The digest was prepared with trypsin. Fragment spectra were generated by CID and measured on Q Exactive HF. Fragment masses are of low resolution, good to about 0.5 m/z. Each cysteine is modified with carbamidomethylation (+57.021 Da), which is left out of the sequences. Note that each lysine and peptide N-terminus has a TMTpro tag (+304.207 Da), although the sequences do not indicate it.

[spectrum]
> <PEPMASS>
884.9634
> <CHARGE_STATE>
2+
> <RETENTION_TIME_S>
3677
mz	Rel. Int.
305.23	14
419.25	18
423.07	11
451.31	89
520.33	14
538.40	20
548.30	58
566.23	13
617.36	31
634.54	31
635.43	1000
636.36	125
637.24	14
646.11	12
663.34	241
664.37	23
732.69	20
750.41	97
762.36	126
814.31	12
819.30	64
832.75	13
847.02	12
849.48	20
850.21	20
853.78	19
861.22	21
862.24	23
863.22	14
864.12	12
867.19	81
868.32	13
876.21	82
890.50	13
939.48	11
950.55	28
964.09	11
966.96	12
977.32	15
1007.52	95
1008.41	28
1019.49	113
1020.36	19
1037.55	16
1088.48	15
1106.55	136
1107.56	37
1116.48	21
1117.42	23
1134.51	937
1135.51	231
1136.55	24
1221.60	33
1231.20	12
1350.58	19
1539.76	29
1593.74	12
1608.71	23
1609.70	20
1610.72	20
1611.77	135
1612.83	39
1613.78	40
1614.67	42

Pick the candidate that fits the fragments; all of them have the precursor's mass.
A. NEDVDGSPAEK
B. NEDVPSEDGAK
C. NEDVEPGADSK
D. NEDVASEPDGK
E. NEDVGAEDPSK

Answer: E, NEDVGAEDPSK. How many b and y ions match? 9 for A, 9 for B, 12 for C, 10 for D and 18 for E.

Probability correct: 99%
Fragment annotation:
m/z 451.31: y(1)
m/z 548.30: b(2)
m/z 617.36: y(3)-H2O
m/z 635.43: y(3)
m/z 636.36: y(3)+i
m/z 663.34: b(3)
m/z 664.37: b(3)+i
m/z 750.41: y(4)
m/z 762.36: b(4)
m/z 819.30: b(5)
m/z 876.21: precursor-H2O²⁺
m/z 950.55: y(6)
m/z 1007.52: y(7)
m/z 1008.41: y(7)+i
m/z 1019.49: b(7)
m/z 1020.36: b(7)+i
m/z 1106.55: y(8)
m/z 1107.56: y(8)+i
m/z 1116.48: b(8)-H2O
m/z 1117.42: b(8)-NH3
m/z 1134.51: b(8)
m/z 1135.51: b(8)+i
m/z 1221.60: y(9)